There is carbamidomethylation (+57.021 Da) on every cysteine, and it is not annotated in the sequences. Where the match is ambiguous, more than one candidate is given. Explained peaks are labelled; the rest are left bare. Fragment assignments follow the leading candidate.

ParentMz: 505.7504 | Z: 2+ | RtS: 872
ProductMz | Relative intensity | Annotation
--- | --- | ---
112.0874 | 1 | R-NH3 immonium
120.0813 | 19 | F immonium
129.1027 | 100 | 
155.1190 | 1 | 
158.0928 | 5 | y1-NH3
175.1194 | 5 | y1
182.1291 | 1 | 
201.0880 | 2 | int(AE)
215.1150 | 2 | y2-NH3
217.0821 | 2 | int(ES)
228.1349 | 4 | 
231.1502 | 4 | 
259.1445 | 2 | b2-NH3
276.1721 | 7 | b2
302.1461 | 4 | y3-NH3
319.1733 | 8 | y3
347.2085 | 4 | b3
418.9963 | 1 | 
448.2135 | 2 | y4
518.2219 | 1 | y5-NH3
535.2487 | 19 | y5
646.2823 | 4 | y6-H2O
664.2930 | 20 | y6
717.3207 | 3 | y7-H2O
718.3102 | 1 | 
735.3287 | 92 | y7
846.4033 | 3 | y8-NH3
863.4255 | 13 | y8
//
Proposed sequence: FKAESESGR (99%)
Mods: none
Elemental formula: C42H67N13O16
Calculated monoisotopic mass: 1009.4829 Da
Error: +3.3 ppm
Intensity explained: 66%
Bond coverage: 7 of 8
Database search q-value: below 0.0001
From protein: Uncharacterized protein (FUT82_09005, A0A0B7GSV9)
Order not fixed by the main ion series: S7-G8

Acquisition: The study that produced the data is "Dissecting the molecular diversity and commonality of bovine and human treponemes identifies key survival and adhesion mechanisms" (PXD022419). Experimental condition: material: cell pellet. Protein digestion was performed with trypsin. Tandem mass spectra were obtained on Q Exactive.